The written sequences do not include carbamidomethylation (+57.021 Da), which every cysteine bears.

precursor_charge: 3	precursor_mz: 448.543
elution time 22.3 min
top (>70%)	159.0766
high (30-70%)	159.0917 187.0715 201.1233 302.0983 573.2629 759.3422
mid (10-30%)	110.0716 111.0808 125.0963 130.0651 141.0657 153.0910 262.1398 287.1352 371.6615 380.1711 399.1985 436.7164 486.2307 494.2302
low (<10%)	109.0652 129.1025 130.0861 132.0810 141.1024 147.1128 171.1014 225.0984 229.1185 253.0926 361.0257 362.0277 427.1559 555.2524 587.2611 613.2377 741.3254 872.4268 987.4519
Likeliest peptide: (+42.01)-KDADLWSSHDK (90%)
Modifications: acetylation on the N-terminus | Calculated monoisotopic mass: 1342.6153 Da | Matched intensity: 82% | Bond coverage: 9 of 10 | Observed mass: 1342.607 Da | Residues the ladder does not order: D2-A3
Annotation:
  147.1128 y1
  262.1398 y2
  399.1985 y3
  486.2307 y4
  573.2629 y5
  287.1352 y5²⁺
  759.3422 y6
  380.1711 y6²⁺
  872.4268 y7
  436.7164 y7²⁺
  987.4519 y8
  494.2302 y8²⁺
  587.2611 y10²⁺
  129.1025 y1-H2O
  130.0861 y1-NH3
  555.2524 y5-H2O
  741.3254 y6-H2O
  371.6615 y6-NH3²⁺
  159.0766 internal-DA-CO
  187.0715 internal-DA
  201.1233 internal-DL-CO
  225.0984 internal-SH
  229.1185 internal-DL
  253.0926 internal-HD
  302.0983 internal-DAD
  427.1559 internal-SSHD
  110.0716 Imm-H
  159.0917 Imm-W

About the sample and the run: The sample was sourced from Homo sapiens. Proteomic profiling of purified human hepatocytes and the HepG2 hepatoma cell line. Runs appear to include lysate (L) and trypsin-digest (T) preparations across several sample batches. Recorded for this sample: method: Q Exactive, LC-MS/MS. How were the ions fragmented? By HCD.